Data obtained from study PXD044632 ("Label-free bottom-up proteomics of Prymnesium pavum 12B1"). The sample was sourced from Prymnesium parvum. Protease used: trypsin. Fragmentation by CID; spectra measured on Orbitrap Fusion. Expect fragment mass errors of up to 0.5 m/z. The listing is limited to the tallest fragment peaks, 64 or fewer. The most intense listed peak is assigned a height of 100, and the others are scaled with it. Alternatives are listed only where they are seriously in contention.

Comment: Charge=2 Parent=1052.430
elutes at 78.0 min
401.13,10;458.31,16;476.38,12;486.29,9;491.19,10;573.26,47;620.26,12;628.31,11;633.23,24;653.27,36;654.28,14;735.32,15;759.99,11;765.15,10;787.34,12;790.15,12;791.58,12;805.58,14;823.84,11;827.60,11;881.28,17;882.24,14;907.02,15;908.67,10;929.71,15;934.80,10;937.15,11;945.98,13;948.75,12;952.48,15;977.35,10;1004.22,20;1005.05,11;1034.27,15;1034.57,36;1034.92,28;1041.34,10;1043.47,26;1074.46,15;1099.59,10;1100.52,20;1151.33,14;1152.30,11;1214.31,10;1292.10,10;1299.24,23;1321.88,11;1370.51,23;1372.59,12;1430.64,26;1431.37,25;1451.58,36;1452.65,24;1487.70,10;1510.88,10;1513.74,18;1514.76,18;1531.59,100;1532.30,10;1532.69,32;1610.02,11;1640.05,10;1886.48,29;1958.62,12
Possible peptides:
  VEDDC(cam)DRDFFMTPEEAK (99%)
Share of listed intensity explained: 28%
From protein: ATP-dependent Clp protease proteolytic subunit (AB1Y20_013127, A0AB34IKN6)
Protein positions: 239-255
Residues the ladder does not order: V1-D6, P13-E15, A16-K17
Identified fragments: 573.26 y(5), 787.34 y(7)-H2O, 952.48 y(8), 1043.47 p-H2O++, 1099.59 y(9), 1214.31 y(10), 1299.24 b(10), 1370.51 y(11), 1430.64 b(11), 1531.59 b(12), 1886.48 b(15)